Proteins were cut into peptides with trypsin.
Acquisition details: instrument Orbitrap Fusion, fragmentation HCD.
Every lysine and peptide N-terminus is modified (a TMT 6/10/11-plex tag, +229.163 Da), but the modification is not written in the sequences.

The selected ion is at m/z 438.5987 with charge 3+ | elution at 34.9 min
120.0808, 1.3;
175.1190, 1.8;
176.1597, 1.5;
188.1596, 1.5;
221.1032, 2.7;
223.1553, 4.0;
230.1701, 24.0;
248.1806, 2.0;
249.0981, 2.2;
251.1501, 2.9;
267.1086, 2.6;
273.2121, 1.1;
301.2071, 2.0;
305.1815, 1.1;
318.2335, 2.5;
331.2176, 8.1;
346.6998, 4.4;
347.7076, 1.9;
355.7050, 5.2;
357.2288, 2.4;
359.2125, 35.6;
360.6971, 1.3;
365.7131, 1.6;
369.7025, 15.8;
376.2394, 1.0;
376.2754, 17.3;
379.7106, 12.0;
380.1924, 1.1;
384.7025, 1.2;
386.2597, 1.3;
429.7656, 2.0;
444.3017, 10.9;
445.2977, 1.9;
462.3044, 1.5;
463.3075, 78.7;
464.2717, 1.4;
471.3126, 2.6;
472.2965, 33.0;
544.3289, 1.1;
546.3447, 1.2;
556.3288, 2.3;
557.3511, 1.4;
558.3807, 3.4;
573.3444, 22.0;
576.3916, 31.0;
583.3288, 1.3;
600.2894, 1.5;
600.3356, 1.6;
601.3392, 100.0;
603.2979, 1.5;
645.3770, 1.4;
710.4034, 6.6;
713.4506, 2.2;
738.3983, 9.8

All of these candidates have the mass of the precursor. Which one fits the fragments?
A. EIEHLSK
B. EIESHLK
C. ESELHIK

EIEHLSK, candidate A. Count of matched b and y ions: 10 for A, 6 for B and 2 for C.

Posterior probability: 99%
Fragment matches:
b3	601.3392
y2	463.3075
b1	359.2125
b2	472.2965
y3	576.3916
cleaved tag	230.1701
a3	573.3444
y1	376.2754
b4^2+	369.7025
a2	444.3017
b4	738.3983
a1	331.2176
a4	710.4034
y2-18^2+	223.1553
y3-18	558.3807
int(HL)	251.1501
int(EH)	267.1086
y4^2+	357.2288
y4	713.4506
int(EH-18)	249.0981
y2-18	445.2977
b3-18	583.3288
b4-18^2+	360.6971
int(IEH)	380.1924